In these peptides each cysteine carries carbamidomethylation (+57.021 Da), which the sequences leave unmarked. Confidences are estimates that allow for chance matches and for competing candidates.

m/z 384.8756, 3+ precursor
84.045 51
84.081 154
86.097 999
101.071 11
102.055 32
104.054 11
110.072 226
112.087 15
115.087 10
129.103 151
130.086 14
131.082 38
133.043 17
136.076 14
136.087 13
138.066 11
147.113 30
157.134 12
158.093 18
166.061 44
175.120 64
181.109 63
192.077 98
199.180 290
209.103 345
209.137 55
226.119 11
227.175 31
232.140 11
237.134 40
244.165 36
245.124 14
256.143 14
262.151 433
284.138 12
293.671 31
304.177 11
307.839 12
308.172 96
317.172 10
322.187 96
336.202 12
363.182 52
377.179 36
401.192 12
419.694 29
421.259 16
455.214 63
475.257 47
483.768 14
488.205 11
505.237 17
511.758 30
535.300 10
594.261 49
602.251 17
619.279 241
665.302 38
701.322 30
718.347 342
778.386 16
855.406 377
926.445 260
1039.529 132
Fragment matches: Q-NH3 immonium 84.05, L/I immonium 86.10, Q immonium 101.07, H immonium 110.07, R-NH3 immonium 112.09, y1-NH3 158.09, y1 175.12, int AH-CO 181.11, a2 199.18, int AH 209.10, b4-H2O++ 209.14, b2 227.18, int HV 237.13, y2-NH3 245.12, y2 262.15, int AHV 308.17, int IAH 322.19, y3 377.18, y7-NH3++ 419.69, int IAHV 421.26, y8-NH3++ 455.21, y4-NH3 488.21, y4 505.24, y9-NH3++ 511.76, y5-NH3 602.25, y5 619.28, y6-NH3 701.32, y6 718.35, y7 855.41, y8 926.45, y9 1039.53
Leading candidate: LIAHVNQDSR (almost certain)
Mods: none | Monoisotopic mass: 1151.6047 Da | Bond coverage: 9 of 9 | Protein: Alpha-mannosidase (NEMVEDRAFT_v1g244860, A7SFA1) | Residues: 313-322 | Protein's organism: Nematostella vectensis | Neutral mass: 1151.605 Da | Stretches of unproven order: none

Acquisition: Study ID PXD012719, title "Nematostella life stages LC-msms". Material from Nematostella vectensis was analysed. The protein sample was treated with trypsin for digestion. Recorded on Q Exactive. These are deconvoluted peaks, so an ion of higher charge, the precursor included, can appear at its 1+ m/z.